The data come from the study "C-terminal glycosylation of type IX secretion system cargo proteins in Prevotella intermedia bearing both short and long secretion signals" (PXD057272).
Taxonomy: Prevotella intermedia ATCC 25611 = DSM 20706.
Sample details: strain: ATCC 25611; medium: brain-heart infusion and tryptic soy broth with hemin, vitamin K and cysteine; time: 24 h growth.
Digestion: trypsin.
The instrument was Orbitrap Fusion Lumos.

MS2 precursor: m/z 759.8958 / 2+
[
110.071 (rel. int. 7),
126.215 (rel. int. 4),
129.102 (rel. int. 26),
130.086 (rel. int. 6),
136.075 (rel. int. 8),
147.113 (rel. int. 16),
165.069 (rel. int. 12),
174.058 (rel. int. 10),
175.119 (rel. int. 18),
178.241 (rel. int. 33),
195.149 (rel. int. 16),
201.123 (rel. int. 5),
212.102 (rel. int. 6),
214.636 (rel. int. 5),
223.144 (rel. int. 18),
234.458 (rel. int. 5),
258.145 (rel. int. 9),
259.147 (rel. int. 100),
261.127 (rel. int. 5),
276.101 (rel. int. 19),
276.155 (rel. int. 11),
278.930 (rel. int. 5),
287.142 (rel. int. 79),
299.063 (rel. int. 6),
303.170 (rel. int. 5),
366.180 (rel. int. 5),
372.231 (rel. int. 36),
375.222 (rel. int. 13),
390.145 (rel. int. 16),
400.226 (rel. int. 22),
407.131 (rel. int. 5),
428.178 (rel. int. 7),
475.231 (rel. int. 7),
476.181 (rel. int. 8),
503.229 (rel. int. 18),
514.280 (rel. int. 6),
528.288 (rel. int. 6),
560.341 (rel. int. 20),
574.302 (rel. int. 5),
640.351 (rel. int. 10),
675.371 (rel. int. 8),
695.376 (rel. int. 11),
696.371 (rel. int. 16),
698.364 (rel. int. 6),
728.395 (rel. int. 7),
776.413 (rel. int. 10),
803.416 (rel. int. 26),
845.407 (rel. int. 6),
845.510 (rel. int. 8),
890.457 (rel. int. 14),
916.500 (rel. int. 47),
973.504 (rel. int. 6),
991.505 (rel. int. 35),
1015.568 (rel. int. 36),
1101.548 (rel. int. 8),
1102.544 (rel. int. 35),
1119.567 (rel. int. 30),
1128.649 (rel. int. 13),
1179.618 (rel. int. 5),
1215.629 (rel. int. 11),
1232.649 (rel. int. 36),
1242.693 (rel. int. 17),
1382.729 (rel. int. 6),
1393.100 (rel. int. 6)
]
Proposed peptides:
- [+42.0106]-MLLQTNTDGKVEK (confidence 0.85)
PTMs: acetylation on the N-terminus
Precursor error: +0.7 ppm
Matched intensity: 53%
Bonds covered: 11 of 12
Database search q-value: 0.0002
Peak annotations:
mz,ion
129.102,y1-H2O+
130.086,y1-NH3+
147.113,y1+
174.058,b1+
258.145,y2-H2O+
259.147,a2+
276.155,y2+
287.142,b2+
372.231,a3+
375.222,y3+
400.226,b3+
528.288,b4+
560.341,y5+
675.371,y6+
776.413,y7+
890.457,y8+
991.505,y9+
1101.548,y10-H2O+
1102.544,y10-NH3+
1119.567,y10+
1215.629,y11-NH3+
1232.649,y11+